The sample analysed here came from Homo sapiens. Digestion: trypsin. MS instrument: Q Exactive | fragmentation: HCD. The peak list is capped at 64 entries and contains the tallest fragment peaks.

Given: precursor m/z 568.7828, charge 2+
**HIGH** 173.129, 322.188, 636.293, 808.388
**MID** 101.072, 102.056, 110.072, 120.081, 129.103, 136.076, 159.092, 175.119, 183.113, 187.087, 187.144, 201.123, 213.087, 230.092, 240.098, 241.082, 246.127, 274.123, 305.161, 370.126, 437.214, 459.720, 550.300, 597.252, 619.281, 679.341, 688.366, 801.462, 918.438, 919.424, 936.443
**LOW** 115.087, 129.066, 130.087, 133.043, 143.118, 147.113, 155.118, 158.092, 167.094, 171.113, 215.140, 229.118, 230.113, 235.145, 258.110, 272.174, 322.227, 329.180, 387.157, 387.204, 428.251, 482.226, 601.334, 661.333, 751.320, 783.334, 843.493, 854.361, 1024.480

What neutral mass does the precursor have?
1135.551 Da, obtained as 2 × (m/z − 1.00728).

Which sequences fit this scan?
SLQEELDFR (0.99)

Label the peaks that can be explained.
173.13 (a2), 322.19 (y2), 808.39 (y6), 101.07 (Imm-Q), 936.44 (y7), 175.12 (y1), 679.34 (y5), 201.12 (b2), 120.08 (Imm-F), 919.42 (y7-NH3), 437.21 (y3), 459.72 (y7-H2O++), 550.30 (y4), 918.44 (y7-H2O), 102.06 (Imm-E), 183.11 (b2-H2O), 240.10 (int(QE-H2O)), 305.16 (y2-NH3), 230.11 (int(QE-CO)), 258.11 (int(QE)), 329.18 (b3), 229.12 (int(LD)), 158.09 (y1-NH3), 661.33 (y5-H2O)

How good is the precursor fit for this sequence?
Error in ppm: +0.1 (calculated m/z 568.7828).

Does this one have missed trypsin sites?
No.